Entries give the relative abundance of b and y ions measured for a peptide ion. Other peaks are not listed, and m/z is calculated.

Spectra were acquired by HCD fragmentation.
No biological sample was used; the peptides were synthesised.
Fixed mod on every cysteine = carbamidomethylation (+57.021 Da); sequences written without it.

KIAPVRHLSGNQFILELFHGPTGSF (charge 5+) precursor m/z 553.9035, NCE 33
(166.0863 100) y1
(242.1863 3) b2
(253.1183 16) y2
(310.1397 2) y3
(313.2234 6) b3
(391.8999 15) b11^3+
(401.7560 2) b7^2+
(434.5861 25) b12^3+
(458.2980 5) b8^2+
(483.6089 5) b13^3+
(501.8140 3) b9^2+
(530.3247 3) b10^2+
(565.2617 2) y6
(587.3462 29) b11^2+
(651.3755 85) b12^2+
(724.9097 41) b13^2+
(734.4163 1) b19^3+
(753.4234 5) b20^3+
(781.4517 14) b14^2+
(837.9938 2) b15^2+
(849.3890 1) y8
(902.5151 3) b16^2+
(959.0571 1) b17^2+
(962.4730 3) y9
(1032.5913 2) b18^2+
(1091.5156 2) y10

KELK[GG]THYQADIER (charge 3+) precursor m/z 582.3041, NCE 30
(175.1190 47) y1
(258.1448 9) b2
(371.2289 7) b3
(417.2456 39) y3
(426.2403 23) b6^2+
(447.7194 12) y7^2+
(507.7720 22) b7^2+
(516.2489 25) y8^2+
(532.2725 19) y4
(566.7727 17) y9^2+
(571.8013 19) b8^2+
(603.3097 58) y5
(664.8333 14) b10^2+
(687.8417 55) y10^2+
(731.3682 72) y6
(744.3837 91) y11^2+
(808.9050 100) y12^2+
(851.4734 18) b6
(894.4316 69) y7
(1031.4905 19) y8
(1132.5382 18) y9

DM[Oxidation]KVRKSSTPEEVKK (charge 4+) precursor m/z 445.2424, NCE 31
(147.1128 33) y1
(187.6417 25) y3^2+
(252.1630 18) y4^2+
(263.0696 16) b2
(275.2078 47) y2
(335.5135 14) y9^3+
(350.5185 7) b9^3+
(365.2107 100) y6^2+
(374.2762 44) y3
(382.8694 30) b10^3+
(387.7182 11) b6^2+
(425.8836 11) b11^3+
(430.2455 21) y11^3+
(463.2683 21) y12^3+
(468.8978 9) b12^3+
(490.2330 9) b4
(503.3188 81) y4
(505.9666 65) y13^3+
(525.2740 93) b9^2+
(544.6189 18) b14^3+
(554.9784 63) y14^3+
(632.3614 61) y5
(638.3217 32) b11^2+
(644.8646 40) y11^2+
(694.3988 9) y12^2+
(702.8430 12) b12^2+
(729.4141 46) y6

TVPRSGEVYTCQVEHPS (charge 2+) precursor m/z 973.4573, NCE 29
(201.1234 4) b2
(203.1026 31) y2
(340.1616 21) y3
(454.2773 2) b4
(469.2041 6) y4
(568.2725 3) y5
(689.8246 6) b12^2+
(727.3734 5) b7
(739.3588 6) b13^2+
(803.8801 8) b14^2+
(826.4418 8) b8
(856.3618 3) y7
(872.4096 100) b15^2+
(873.3992 16) y15^2+
(920.9360 6) b16^2+
(957.4095 4) y8
(989.5051 10) b9
(1090.5527 7) b10
(1120.4728 4) y9
(1219.5413 2) y10
(1250.5834 5) b11
(1378.6420 6) b12
(1477.7104 12) b13
(1606.7529 38) b14
(1743.8119 9) b15

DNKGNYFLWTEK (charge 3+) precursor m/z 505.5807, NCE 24
(147.1128 5) y1
(276.1554 7) y2
(282.1448 6) y4^2+
(338.6869 10) y5^2+
(346.6536 9) b6^2+
(377.2031 25) y3
(412.2211 5) y6^2+
(420.1878 4) b7^2+
(493.7527 1) y7^2+
(529.2365 18) b5
(563.2824 87) y4
(643.3324 5) y10^2+
(676.3665 100) y5
(692.2998 60) b6
(700.3539 3) y11^2+
(823.4349 19) y6
(839.3682 20) b7
(952.4523 5) b8

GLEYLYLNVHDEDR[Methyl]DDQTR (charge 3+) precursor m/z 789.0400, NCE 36
(171.1128 64) b2
(175.1190 6) y1
(276.1666 4) y2
(300.1554 41) b3
(402.7016 7) y6^2+
(404.2252 47) y3
(460.2150 6) y7^2+
(463.2187 14) b4
(519.2521 27) y4
(524.7363 8) y8^2+
(576.3028 5) b5
(582.2498 6) y9^2+
(650.7792 18) y10^2+
(700.3135 17) y11^2+
(757.3350 41) y12^2+
(804.3959 5) y6
(813.8770 53) y13^2+
(895.4086 100) y14^2+
(951.9507 57) y15^2+
(1033.4823 36) y16^2+
(1098.0037 17) y17^2+